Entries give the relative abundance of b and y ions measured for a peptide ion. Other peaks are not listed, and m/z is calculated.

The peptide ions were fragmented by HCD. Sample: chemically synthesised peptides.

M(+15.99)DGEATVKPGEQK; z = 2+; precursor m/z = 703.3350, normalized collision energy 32
147.113 | 8 y1;
263.070 | 40 b2;
275.171 | 11 y2;
320.091 | 14 b3;
404.214 | 1 y3;
443.753 | 2 y8^2;
449.134 | 23 b4;
461.235 | 5 y4;
479.272 | 6 y9^2;
520.171 | 9 b5;
543.793 | 1 y10^2;
558.288 | 100 y5;
572.304 | 22 y11^2;
621.218 | 4 b6;
629.817 | 4 y12^2;
686.383 | 41 y6;
720.287 | 4 b7;
785.452 | 21 y7;
886.499 | 32 y8;
957.536 | 41 y9;
1086.579 | 8 y10;
1131.499 | 4 b11;
1143.600 | 15 y11;
1258.627 | 5 y12

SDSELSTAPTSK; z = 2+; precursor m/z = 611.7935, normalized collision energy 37
147.113 | 4 y1;
203.066 | 38 b2;
234.145 | 21 y2;
290.098 | 17 b3;
335.193 | 9 y3;
419.141 | 8 b4;
432.245 | 100 y4;
503.282 | 22 y5;
532.225 | 2 b5;
604.330 | 16 y6;
691.362 | 53 y7;
804.446 | 26 y8;
933.489 | 4 y9;
1020.521 | 6 y10

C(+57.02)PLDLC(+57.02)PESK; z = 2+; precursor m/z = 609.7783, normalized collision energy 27
147.113 | 12 y1;
234.145 | 50 y2;
258.091 | 22 b2;
363.187 | 4 y3;
367.181 | 1 y6^2;
371.175 | 63 b3;
460.240 | 79 y4;
481.237 | 6 y8^2;
486.202 | 29 b4;
529.763 | 97 y9^2;
599.286 | 22 b5;
620.271 | 55 y5;
733.355 | 52 y6;
759.316 | 22 b6;
848.382 | 100 y7;
961.466 | 69 y8;
985.412 | 14 b8;
1058.519 | 19 y9;
1072.444 | 2 b9

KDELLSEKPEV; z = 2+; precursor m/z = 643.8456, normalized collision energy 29
118.086 | 1 y1;
244.129 | 19 b2;
247.129 | 4 y2;
344.182 | 100 y3;
373.172 | 11 b3;
472.277 | 18 y4;
486.256 | 18 b4;
520.785 | 9 b9^2;
585.306 | 22 b10^2;
599.340 | 31 b5;
601.319 | 6 y5;
686.372 | 7 b6;
688.351 | 39 y6;
801.435 | 26 y7;
815.415 | 21 b7;
914.519 | 10 y8;
943.509 | 40 b8;
1040.562 | 1 b9;
1043.562 | 11 y9;
1158.589 | 18 y10;
1169.605 | 1 b10

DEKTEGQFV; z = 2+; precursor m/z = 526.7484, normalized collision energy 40
118.086 | 78 y1;
245.077 | 25 b2;
265.155 | 100 y2;
330.645 | 3 b6^2;
373.172 | 17 b3;
474.219 | 21 b4;
603.262 | 25 b5;
660.284 | 16 b6;
788.342 | 24 b7;
808.420 | 7 y7;
935.411 | 2 b8

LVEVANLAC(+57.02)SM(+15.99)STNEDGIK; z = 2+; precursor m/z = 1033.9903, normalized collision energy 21
147.113 | 40 y1;
342.202 | 20 b3;
441.271 | 20 b4;
512.308 | 20 b5;
739.435 | 40 b7;
810.472 | 40 b8;
863.411 | 40 y8;
927.914 | 40 y17^2;
1097.478 | 40 y10;
1257.509 | 80 y11;
1328.546 | 100 y12;
1441.630 | 20 y13;
1555.673 | 100 y14;
1626.710 | 20 y15

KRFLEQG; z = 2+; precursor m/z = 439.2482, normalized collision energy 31
204.098 | 18 y2;
273.182 | 3 b4^2;
285.203 | 17 b2;
333.140 | 2 y3;
337.703 | 25 b5^2;
401.732 | 16 b6^2;
432.272 | 14 b3;
545.356 | 42 b4;
674.398 | 100 b5;
749.394 | 8 y6;
802.457 | 2 b6

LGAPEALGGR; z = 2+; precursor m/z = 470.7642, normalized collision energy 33
171.113 | 44 b2;
175.119 | 2 y1;
232.140 | 1 y2;
242.150 | 9 b3;
289.162 | 13 y3;
350.193 | 100 y7^2;
385.711 | 5 y8^2;
402.246 | 12 y4;
473.283 | 42 y5;
602.326 | 30 y6;
699.378 | 63 y7;
770.416 | 6 y8;
827.437 | 27 y9

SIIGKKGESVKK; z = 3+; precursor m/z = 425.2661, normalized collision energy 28
147.113 | 12 y1;
201.123 | 17 b2;
275.208 | 4 y2;
314.207 | 2 b3;
388.237 | 1 y7^2;
452.285 | 5 y8^2;
461.308 | 2 y4;
480.795 | 38 y9^2;
537.338 | 100 y10^2;
564.343 | 2 b11^2;
593.880 | 2 y11^2;
647.372 | 10 y6;
775.467 | 9 y7;
960.584 | 2 y9

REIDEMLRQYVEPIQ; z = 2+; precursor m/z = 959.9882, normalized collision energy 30
147.076 | 21 y1;
260.160 | 8 y2;
286.151 | 6 b2;
357.213 | 38 y3;
399.235 | 5 b3;
486.256 | 7 y4;
514.262 | 100 b4;
522.269 | 5 b8^2;
586.298 | 5 b9^2;
643.305 | 13 b5;
667.830 | 3 b10^2;
703.361 | 4 y11^2;
717.364 | 6 b11^2;
774.345 | 6 b6;
781.885 | 90 b12^2;
830.412 | 6 b13^2;
876.446 | 3 y7;
886.954 | 22 b14^2;
1032.547 | 3 y8;
1043.530 | 5 b8;
1276.672 | 7 y10;
1405.714 | 35 y11;
1633.825 | 3 y13

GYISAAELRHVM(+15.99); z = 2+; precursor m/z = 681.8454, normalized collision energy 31
166.053 | 20 y1;
221.092 | 69 b2;
265.122 | 24 y2;
334.176 | 36 b3;
400.708 | 2 y6^2;
402.181 | 15 y3;
421.208 | 19 b4;
436.226 | 8 y7^2;
471.745 | 16 y8^2;
481.259 | 3 b9^2;
492.245 | 6 b5;
515.261 | 69 y9^2;
549.788 | 34 b10^2;
558.282 | 18 y4;
563.282 | 8 b6;
571.803 | 71 y10^2;
599.322 | 28 b11^2;
653.335 | 9 y11^2;
671.366 | 33 y5;
692.325 | 4 b7;
800.408 | 35 y6;
805.409 | 1 b8;
871.445 | 61 y7;
942.483 | 41 y8;
961.510 | 15 b9;
1029.515 | 100 y9;
1098.569 | 16 b10;
1142.599 | 12 y10;
1197.637 | 4 b11